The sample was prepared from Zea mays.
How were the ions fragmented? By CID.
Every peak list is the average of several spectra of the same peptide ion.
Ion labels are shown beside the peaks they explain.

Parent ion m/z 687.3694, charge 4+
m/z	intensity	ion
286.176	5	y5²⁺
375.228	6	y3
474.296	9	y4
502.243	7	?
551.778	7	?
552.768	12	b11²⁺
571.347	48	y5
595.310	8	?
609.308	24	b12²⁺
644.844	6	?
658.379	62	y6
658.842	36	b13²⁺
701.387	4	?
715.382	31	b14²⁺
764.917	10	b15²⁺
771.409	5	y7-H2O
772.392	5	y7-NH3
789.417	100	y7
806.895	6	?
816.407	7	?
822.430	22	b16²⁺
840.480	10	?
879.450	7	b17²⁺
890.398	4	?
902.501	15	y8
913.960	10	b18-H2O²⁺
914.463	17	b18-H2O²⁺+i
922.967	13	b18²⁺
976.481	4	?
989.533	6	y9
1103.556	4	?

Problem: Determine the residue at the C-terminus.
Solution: R, arginine.

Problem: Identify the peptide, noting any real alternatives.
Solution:
- TISEIAHSHGALVLVDNSIMSPVLSR	0.99

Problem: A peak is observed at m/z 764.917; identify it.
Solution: It is b15²⁺ at m/z 764.917: the first 15 residues (TISEIAHSHGALVLV), charge 2+.

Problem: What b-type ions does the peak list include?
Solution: b11, b12, b13, b14, b15, b16, b17 and b18.